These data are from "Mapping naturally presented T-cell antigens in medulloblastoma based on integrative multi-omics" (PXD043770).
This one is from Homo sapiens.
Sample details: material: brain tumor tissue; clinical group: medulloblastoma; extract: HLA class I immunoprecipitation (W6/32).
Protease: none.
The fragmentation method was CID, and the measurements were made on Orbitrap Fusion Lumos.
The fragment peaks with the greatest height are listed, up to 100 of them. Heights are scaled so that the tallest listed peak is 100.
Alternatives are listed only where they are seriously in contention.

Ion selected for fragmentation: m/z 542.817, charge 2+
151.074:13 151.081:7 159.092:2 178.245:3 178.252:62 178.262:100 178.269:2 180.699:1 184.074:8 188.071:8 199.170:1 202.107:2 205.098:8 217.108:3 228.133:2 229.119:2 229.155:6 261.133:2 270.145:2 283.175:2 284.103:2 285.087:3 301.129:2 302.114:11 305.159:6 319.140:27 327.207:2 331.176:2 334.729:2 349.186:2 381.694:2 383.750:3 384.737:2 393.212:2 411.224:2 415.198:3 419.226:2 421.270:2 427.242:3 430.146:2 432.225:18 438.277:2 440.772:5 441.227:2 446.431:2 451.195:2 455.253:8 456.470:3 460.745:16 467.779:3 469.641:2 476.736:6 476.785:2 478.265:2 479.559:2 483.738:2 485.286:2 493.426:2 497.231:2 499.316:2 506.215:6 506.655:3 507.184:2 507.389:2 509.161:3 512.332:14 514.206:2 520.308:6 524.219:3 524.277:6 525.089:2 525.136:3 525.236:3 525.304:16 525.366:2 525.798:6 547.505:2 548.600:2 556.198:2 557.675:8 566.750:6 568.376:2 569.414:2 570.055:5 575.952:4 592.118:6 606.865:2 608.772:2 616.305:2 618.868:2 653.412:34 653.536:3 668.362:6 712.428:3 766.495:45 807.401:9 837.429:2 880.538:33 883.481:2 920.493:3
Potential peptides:
* RAAQIILNW (75%)
Measured neutral mass: 1083.619 Da
Assigned peaks: 205.10 -> y1; 319.14 -> y2; 432.23 -> y3; 427.24 -> b4; 653.41 -> b6; 327.21 -> b6²⁺; 766.50 -> b7; 383.75 -> b7²⁺; 880.54 -> b8; 440.77 -> b8²⁺; 301.13 -> y2-H2O; 302.11 -> y2-NH3; 415.20 -> y3-NH3; 159.09 -> Imm-W